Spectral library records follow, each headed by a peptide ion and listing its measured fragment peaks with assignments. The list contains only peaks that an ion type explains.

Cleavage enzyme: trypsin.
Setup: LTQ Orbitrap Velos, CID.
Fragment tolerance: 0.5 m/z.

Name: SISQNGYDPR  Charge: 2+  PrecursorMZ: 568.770
• 173.2 : 6 = a2
• 175.1 : 3 = y1
• 201.1 : 6 = b2
• 255.2 : 4 = y2-NH3
• 272.1 : 100 = y2
• 387.2 : 11 = y3
• 416.3 : 5 = b4
• 468.8 : 59 = y8^2+
• 530.3 : 10 = b5
• 532.2 : 3 = y4-H2O
• 550.2 : 17 = y4
• 607.3 : 19 = y5
• 721.4 : 24 = y6
• 732.4 : 6 = b7-H2O
• 733.4 : 11 = b7-NH3
• 750.4 : 12 = b7
• 847.3 : 13 = b8-H2O
• 865.4 : 72 = b8
• 866.4 : 14 = b8 iso1
• 936.5 : 45 = y8
• 937.5 : 10 = y8 iso1
Certainty: 99%

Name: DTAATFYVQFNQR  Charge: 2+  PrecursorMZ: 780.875
• 303.2 : 6 = y2
• 400.3 : 6 = y3-NH3
• 417.1 : 33 = y3
• 442.1 : 8 = b5-H2O
• 460.2 : 10 = b5
• 547.3 : 4 = y4-NH3
• 564.3 : 58 = y4
• 589.2 : 35 = b6-H2O
• 601.7 : 5 = y9^2+
• 607.3 : 15 = b6
• 628.5 : 14 = y10-H2O^2+
• 663.8 : 12 = y11-H2O^2+
• 672.8 : 7 = y11^2+
• 675.3 : 7 = y5-NH3
• 692.4 : 89 = y5
• 752.3 : 33 = b7-H2O
• 753.5 : 4 = b7-H2O iso1
• 770.3 : 16 = b7
• 771.7 : 18 = parent-H2O^2+
• 791.4 : 58 = y6
• 851.4 : 41 = b8-H2O
• 869.3 : 43 = b8
• 937.4 : 8 = y7-NH3
• 954.5 : 100 = y7
• 979.5 : 12 = b9-H2O
• 997.5 : 23 = b9
• 1084.5 : 7 = y8-NH3
• 1101.5 : 50 = y8
• 1126.5 : 9 = b10-H2O
• 1144.5 : 36 = b10
• 1202.6 : 37 = y9
• 1258.6 : 8 = b11
• 1386.5 : 8 = b12
Certainty: 99%